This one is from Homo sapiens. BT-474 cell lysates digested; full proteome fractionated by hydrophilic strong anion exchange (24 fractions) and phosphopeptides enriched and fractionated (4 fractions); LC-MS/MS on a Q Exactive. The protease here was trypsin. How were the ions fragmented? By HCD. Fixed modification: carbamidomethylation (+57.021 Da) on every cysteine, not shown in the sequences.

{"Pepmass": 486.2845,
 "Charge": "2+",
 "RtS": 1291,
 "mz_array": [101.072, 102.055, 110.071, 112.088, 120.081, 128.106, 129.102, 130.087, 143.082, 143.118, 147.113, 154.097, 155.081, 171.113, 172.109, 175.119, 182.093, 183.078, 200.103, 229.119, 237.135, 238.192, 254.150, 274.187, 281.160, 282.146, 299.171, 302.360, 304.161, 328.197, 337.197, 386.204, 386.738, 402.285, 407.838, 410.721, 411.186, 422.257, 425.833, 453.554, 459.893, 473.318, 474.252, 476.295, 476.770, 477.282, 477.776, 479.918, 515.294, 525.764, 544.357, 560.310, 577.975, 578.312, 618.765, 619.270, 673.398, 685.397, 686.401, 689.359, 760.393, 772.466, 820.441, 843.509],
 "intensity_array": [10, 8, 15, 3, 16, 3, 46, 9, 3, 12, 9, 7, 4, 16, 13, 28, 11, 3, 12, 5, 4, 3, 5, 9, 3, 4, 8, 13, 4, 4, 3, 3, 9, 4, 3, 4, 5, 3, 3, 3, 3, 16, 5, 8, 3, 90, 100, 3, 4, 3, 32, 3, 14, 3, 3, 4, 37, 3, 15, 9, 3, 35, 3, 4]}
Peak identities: 101.072 [a(1)] | 102.055 [imm. E] | 112.088 [imm. R-NH3] | 143.082 [internal-AA] | 143.118 [internal-AV-CO] | 171.113 [internal-AV] | 172.109 [a(2)] | 175.119 [y(1)] | 182.093 [b(2)-H2O] | 183.078 [b(2)-NH3] | 200.103 [b(2)] | 229.119 [internal-VE] | 274.187 [y(2)] | 281.160 [b(3)-H2O] | 282.146 [b(3)-NH3] | 299.171 [b(3)] | 328.197 [y(6)-H2O++] | 386.738 [y(7)++] | 402.285 [y(3)] | 411.186 [b(4)-NH3] | 422.257 [y(8)++] | 473.318 [y(4)] | 477.282 [precursor-H2O++] | 477.776 [precursor-NH3++] | 544.357 [y(5)] | 673.398 [y(6)] | 772.466 [y(7)] | 843.509 [y(8)]
Possible sequences:
  QAVEAAKVR: 99%
Modified residues: none
Chemical formula: C41H74N14O13
Monoisotopic mass: 970.5560 Da
Error: -1.6 ppm
Bond coverage: 8 of 8
Protein: Small ribosomal subunit protein mS22 (MRPS22, P82650)
Position in protein: 117-125
Taxon: Homo sapiens
Observed mass: 970.554 Da
Order taken from the database: none